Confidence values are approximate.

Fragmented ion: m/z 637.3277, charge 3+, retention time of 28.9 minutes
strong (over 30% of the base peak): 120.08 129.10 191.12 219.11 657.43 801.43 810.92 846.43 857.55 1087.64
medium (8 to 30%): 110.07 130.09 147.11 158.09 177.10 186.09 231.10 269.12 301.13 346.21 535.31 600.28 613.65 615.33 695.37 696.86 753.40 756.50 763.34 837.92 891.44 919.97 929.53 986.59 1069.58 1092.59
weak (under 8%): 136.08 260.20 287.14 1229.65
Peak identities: y1 (147.11) | y3 (346.21) | y7 (801.43) | y8 (929.53) | y9 (1092.59) | y10 (1229.65) | y10^2 (615.33) | y11^2 (696.86) | y12^2 (753.40) | y13^2 (810.92) | y14^2 (846.43) | y15^2 (919.97) | y15^3 (613.65) | b2 (219.11) | y1-18 (129.10) | y1-17 (130.09) | y14-17^2 (837.92) | a2 (191.12) | internal-YH (301.13) | immonium H (110.07) | immonium F (120.08) | immonium Y (136.08)
Assignment: AFADLYHYKPNMLAQK
ID confidence: confident, 99%
Runners-up: none found
Chemical formula: C89H132N22O23S
Monoisotopic mass: 1908.9556 Da
Bonds covered: 11 of 15
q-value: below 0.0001
Taxon: Cellulophaga lytica
Observed mass: 1908.961 Da
Order not fixed by the main ion series: P10-L13, A14-Q15
Another precursor seems to contribute: NATETVGNILIK (2+), giving b2 (186.09) | y2 (260.20) | b3 (287.14) | y6 (657.43) | y7 (756.50) | y8 (857.55) | y9 (986.59) | y10 (1087.64)

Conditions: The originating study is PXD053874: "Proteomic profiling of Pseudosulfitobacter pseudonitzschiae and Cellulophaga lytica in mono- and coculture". Species listed for the study: Cellulophaga lytica and Pseudosulfitobacter pseudonitzschiae. Conditions of this sample: material: cells from agar colonies; medium: RMAR agar (1.2% agar). Proteins were cut into peptides with trypsin. Instrument and fragmentation method: Orbitrap Exploris 480, HCD.